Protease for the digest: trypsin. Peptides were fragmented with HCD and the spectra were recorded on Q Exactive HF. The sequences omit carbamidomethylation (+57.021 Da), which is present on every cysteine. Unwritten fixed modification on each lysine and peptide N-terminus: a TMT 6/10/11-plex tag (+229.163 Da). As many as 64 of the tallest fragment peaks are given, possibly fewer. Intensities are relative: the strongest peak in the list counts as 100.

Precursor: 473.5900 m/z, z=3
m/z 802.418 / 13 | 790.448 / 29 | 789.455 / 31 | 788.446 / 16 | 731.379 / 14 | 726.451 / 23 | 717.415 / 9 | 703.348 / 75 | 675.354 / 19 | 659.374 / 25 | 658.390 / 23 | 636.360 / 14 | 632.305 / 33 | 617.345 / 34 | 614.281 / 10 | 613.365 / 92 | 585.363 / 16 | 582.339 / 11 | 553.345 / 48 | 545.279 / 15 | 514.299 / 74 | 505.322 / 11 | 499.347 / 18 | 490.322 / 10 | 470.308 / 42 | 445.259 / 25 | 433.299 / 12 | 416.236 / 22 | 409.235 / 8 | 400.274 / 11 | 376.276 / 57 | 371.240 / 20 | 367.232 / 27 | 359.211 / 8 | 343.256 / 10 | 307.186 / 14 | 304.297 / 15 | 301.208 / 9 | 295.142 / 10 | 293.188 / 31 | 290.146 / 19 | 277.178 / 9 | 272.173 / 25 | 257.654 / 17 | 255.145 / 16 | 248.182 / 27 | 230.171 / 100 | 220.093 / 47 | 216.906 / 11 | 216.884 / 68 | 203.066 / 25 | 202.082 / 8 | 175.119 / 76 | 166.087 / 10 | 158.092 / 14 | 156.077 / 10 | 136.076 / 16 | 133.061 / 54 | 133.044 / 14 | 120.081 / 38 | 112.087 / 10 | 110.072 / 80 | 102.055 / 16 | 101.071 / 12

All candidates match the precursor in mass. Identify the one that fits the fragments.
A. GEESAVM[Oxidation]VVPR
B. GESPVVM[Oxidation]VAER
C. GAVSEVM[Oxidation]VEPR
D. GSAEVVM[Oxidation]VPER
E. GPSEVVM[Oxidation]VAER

A; GEESAVM[Oxidation]VVPR. The counts of b and y ions that match are 10 for A, 2 for B, 2 for C, 2 for D and 1 for E.

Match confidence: secure
Peak labels: 102.06 -> Imm-E, 112.09 -> Imm-R-NH3, 158.09 -> y1-NH3, 175.12 -> y1, 230.17 -> whole tag, 255.15 -> y2-NH3, 272.17 -> y2, 371.24 -> y3, 416.24 -> b2, 470.31 -> y4, 545.28 -> b3, 553.35 -> y5-CH4SO, 617.35 -> y5, 632.31 -> b4, 675.35 -> a5, 703.35 -> b5, 802.42 -> b6